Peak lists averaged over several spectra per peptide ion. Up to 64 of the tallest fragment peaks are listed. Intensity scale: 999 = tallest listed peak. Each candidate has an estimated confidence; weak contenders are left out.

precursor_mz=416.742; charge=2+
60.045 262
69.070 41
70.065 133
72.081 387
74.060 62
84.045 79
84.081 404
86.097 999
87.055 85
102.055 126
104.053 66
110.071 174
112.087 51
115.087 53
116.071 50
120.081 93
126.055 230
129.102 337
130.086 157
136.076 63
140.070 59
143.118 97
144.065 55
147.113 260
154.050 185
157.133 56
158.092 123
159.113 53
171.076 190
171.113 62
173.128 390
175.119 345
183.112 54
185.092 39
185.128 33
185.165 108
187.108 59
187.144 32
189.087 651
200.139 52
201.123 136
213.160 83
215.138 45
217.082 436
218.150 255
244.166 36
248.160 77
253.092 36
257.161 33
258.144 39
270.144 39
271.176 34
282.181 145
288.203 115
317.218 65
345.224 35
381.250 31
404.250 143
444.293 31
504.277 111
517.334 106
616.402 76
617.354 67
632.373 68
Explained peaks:
a1: 60.045
imm(V): 72.081
imm(E-H2O): 84.045
imm(K-NH3): 84.081
imm(L/I): 86.097
imm(E): 102.055
y1-H2O: 129.102
y1-NH3: 130.086
internal VA-CO: 143.118
y1: 147.113
internal SV-CO: 159.113
internal VA: 171.113
internal VL-CO: 185.165
internal SV: 187.108
a2: 189.087
y2-H2O: 200.139
y2-NH3: 201.123
internal VL: 213.160
b2: 217.082
y2: 218.150
internal SVA: 258.144
y3: 317.218
y4: 404.250
y5: 517.334
y6: 616.402
Matches:
  SEVLSVAK, confident, 99%
Mods: none
Calculated mass: 831.4702 Da
Intensity explained: 60%
Bonds covered: 6 of 7
Source protein: Ribosomal RNA dihydrouridine synthase (rdsA, P37631)
Protein's organism: Escherichia coli
Order not shown by the fragments: S1-E2

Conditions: The sample was taken from Escherichia coli. The technique used to fragment the peptides was HCD.